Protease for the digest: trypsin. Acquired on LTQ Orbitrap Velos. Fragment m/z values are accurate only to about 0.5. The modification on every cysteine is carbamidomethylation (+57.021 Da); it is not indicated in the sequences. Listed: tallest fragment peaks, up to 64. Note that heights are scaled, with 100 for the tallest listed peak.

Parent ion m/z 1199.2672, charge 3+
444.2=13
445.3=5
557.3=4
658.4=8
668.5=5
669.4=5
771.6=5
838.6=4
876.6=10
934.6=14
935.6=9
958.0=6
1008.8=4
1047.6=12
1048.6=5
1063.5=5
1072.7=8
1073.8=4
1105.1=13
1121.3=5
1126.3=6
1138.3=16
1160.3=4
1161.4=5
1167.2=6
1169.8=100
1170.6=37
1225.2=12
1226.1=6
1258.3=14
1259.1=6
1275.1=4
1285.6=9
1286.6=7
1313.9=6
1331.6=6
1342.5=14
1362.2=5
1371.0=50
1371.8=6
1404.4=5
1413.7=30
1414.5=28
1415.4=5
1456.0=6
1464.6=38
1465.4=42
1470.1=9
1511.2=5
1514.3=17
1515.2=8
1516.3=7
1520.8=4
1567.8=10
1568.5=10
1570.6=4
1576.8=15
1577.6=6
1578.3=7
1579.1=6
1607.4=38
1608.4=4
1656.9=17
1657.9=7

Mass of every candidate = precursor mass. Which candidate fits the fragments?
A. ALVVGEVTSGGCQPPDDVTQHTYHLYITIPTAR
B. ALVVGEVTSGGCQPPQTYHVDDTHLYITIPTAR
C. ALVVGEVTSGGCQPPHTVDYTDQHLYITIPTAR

The answer is B. Matches among the b and y ions: 26 for A, 29 for B and 24 for C.

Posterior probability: 99%
Ions assigned: 444.2 y4; 557.3 y5; 658.4 y6; 771.6 y7; 934.6 y8; 1047.6 y9; 1285.6 y11; 876.6 y15 2+; 958.0 y16 2+; 1008.8 y17 2+; 1072.7 y18 2+; 1121.3 y19 2+; 1169.8 y20 2+; 1313.9 y22 2+; 1342.5 y23 2+; 1371.0 y24 2+; 1464.6 y26 2+; 1514.3 y27 2+; 1607.4 y29 2+; 1656.9 y30 2+; 1105.1 y30 3+; 1138.3 y31 3+; 668.5 b7; 1258.3 b13; 1275.1 b24 2+; 1331.6 b25 2+; 1470.1 b27 2+; 1576.8 b29 2+; 838.6 b9-H2O; 1511.2 b28-H2O 2+; 1567.8 b29-H2O 2+; 445.3 y4 M+1; 935.6 y8 M+1; 1048.6 y9 M+1; 1259.1 b13 M+1; 1286.6 y11 M+1